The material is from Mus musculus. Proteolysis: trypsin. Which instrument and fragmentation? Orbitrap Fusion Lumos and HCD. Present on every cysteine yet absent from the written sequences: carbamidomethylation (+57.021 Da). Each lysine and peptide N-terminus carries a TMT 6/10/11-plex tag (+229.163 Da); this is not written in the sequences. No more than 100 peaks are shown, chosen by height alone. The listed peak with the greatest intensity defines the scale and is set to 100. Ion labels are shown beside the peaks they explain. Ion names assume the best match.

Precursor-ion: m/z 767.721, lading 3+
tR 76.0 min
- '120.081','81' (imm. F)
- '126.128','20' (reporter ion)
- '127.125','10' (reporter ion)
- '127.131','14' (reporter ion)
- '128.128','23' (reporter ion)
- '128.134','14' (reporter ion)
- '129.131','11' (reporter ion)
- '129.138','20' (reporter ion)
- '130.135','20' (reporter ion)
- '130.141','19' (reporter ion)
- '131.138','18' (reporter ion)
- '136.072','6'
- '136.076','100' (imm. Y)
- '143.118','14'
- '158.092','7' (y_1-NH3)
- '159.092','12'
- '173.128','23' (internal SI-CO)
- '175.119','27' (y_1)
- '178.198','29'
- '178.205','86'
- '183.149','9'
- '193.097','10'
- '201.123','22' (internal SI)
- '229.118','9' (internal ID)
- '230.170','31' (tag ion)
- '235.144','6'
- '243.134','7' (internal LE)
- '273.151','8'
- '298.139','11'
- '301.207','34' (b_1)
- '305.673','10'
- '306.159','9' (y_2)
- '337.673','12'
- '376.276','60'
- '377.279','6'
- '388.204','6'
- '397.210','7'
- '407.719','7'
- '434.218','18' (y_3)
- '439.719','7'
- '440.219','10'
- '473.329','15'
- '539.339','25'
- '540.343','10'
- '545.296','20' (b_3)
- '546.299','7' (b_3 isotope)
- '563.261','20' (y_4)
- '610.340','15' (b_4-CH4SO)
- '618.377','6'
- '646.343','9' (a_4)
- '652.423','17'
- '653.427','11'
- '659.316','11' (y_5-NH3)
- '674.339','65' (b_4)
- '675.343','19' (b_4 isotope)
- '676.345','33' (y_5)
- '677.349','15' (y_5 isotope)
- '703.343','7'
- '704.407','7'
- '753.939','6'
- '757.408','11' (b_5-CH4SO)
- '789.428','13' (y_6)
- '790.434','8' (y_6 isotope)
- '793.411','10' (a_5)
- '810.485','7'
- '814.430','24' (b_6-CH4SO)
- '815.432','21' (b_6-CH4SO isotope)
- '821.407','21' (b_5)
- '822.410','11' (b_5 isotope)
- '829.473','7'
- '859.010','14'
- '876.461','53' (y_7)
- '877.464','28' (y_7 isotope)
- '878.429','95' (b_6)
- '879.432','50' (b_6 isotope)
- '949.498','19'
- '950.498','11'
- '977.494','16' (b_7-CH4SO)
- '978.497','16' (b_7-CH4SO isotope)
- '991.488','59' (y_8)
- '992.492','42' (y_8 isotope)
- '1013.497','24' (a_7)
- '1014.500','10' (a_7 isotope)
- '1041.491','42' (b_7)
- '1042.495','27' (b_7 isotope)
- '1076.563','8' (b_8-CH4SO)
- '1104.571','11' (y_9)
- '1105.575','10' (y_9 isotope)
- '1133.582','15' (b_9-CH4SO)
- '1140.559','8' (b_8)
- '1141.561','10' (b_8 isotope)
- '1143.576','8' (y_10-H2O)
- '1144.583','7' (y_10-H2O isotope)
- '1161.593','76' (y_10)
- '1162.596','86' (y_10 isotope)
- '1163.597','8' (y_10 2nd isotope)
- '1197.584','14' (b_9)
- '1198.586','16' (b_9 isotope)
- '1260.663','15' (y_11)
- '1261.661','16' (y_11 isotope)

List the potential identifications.
APM(+15.99)EFGYVGIDSILEQMR
Confidence in the match: almost certain, 99%
Alternatives: nothing close

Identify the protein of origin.
Septin-9 (Septin9, Q80UG5), residues 270 to 287.

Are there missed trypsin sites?
Count: 0.

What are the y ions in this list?
y1, y2, y3, y4, y5, y6, y7, y8, y9, y10 and y11.